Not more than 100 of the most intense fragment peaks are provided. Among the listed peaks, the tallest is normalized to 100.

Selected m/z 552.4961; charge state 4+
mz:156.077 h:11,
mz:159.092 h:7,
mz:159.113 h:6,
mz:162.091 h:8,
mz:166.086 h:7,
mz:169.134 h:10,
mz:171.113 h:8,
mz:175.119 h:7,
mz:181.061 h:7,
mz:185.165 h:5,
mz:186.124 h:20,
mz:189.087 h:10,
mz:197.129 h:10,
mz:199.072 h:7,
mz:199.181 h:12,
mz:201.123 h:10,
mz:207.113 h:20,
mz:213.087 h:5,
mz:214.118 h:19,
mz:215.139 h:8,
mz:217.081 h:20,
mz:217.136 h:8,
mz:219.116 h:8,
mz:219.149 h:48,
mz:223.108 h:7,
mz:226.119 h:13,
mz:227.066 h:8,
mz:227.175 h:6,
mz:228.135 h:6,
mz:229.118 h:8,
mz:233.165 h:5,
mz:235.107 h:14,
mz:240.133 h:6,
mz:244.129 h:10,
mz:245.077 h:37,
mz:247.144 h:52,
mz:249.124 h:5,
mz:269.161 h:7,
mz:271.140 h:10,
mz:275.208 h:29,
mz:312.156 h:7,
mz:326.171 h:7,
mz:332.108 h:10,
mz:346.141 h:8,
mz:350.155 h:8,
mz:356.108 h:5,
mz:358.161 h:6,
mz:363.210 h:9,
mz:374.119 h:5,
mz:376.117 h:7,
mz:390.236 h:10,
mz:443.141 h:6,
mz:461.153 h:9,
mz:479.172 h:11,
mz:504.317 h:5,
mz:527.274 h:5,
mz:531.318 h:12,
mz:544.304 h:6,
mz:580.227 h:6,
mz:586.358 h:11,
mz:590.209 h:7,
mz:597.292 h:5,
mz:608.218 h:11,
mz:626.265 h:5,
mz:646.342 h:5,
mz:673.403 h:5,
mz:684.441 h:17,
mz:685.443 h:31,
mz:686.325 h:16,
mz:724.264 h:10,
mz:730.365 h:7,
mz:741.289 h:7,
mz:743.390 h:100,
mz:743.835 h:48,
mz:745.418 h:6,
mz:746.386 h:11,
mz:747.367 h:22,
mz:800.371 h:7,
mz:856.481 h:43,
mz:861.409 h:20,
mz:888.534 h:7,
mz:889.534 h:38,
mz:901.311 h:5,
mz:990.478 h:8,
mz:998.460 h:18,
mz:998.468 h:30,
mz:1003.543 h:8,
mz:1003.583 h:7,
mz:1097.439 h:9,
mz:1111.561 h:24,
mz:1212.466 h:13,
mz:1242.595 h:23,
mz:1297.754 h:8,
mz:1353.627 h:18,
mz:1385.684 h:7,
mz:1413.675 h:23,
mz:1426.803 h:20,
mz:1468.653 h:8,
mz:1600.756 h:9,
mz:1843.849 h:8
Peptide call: FSEDEIDEMLHDC[Carbamidomethyl]PVDKK (very strong)
Formula: C93H143N23O35S2
Theoretical neutral mass: 2205.9558 Da
Error: -0.2 ppm
Share of listed intensity explained: 29%
Cleavages seen: 14 of 17
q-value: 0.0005
Organism: Nematostella vectensis
Observed mass: 2205.955 Da
Residues the ladder does not order: F1-S2, P14-V15
What each peak is:
275.21 → y2
390.24 → y3
586.36 → y5
746.39 → y6
861.41 → y7
998.47 → y8
1111.56 → y9
1242.60 → y10
686.33 → y11^2+
743.84 → y12^2+
800.37 → y13^2+
1843.85 → y15
235.11 → b2
479.17 → b4
608.22 → b5
1353.63 → y11-18
1468.65 → y12-18
346.14 → b3-18
590.21 → b5-18
207.11 → a2
580.23 → a5
312.16 → internal PVD
332.11 → internal SED
356.11 → internal EDE-18
358.16 → internal DEI
374.12 → internal EDE
376.12 → internal DEM
461.15 → internal SEDE

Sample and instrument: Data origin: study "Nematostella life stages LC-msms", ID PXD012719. Sample origin: Nematostella vectensis. The sample was digested using trypsin. These spectra were measured on Q Exactive. Note that fragments of known charge are reported as if singly charged.